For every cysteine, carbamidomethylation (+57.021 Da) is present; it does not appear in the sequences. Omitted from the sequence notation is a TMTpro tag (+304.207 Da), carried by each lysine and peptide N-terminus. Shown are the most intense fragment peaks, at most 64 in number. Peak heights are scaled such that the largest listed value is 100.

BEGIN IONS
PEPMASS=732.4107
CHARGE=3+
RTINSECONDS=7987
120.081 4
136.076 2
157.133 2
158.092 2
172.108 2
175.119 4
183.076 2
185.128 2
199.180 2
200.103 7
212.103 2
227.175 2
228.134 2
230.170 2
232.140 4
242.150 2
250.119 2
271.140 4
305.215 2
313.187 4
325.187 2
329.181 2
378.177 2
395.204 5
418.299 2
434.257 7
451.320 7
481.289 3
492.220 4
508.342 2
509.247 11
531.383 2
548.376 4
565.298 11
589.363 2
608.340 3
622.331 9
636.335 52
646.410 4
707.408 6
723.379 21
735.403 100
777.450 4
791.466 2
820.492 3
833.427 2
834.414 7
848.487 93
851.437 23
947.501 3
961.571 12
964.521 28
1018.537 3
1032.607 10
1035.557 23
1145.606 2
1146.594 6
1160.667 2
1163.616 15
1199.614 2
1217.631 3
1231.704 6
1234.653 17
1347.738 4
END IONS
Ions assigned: 136.076 [Imm-Y] | 157.133 [internal IA-CO] | 158.092 [y1-NH3] | 172.108 [internal AQ-CO] | 175.119 [y1] | 185.128 [internal IA] | 199.180 [internal LI-CO] | 200.103 [internal AQ] | 227.175 [internal LI] | 228.134 [internal IN] | 232.140 [y2] | 242.150 [internal LQ] | 271.140 [internal AQA] | 305.215 [whole tag] | 313.187 [internal IAQ] | 329.181 [internal TIN] | 378.177 [y3-NH3] | 395.204 [y3] | 434.257 [b1] | 492.220 [y4-NH3] | 509.247 [y4] | 565.298 [b2] | 608.340 [a3] | 622.331 [y5] | 636.335 [b3] | 707.408 [a4] | 723.379 [y6] | 735.403 [b4] | 820.492 [a5] | 833.427 [y7-H2O] | 834.414 [y7-NH3] | 848.487 [b5] | 851.437 [y7] | 947.501 [y8-NH3] | 961.571 [b6] | 964.521 [y8] | 1018.537 [y9-NH3] | 1032.607 [b7] | 1035.557 [y9] | 1145.606 [y10-H2O] | 1146.594 [y10-NH3] | 1160.667 [b8] | 1163.616 [y10] | 1217.631 [y11-NH3] | 1231.704 [b9] | 1234.653 [y11] | 1347.738 [y12]
Matches: {"EMAVLIAQALQTINYGR": "secure, 99%"}
Error: -0.1 ppm; Intensity explained: 92%; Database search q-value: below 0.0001; From protein: Inositol monophosphatase 2 (Impa2, Q91UZ5); Protein positions: 270-286

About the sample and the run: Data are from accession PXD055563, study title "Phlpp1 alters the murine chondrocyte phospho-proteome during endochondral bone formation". This sample is of Mus musculus origin. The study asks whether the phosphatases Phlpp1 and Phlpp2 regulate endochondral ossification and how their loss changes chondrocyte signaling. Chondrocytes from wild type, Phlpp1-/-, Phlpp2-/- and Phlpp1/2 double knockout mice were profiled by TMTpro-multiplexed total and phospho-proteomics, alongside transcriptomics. Conditions of this sample: material: chondrocytes; extract: total protein (unenriched); fraction: 06. Digestion was done with trypsin. These spectra were measured on Orbitrap Fusion Lumos.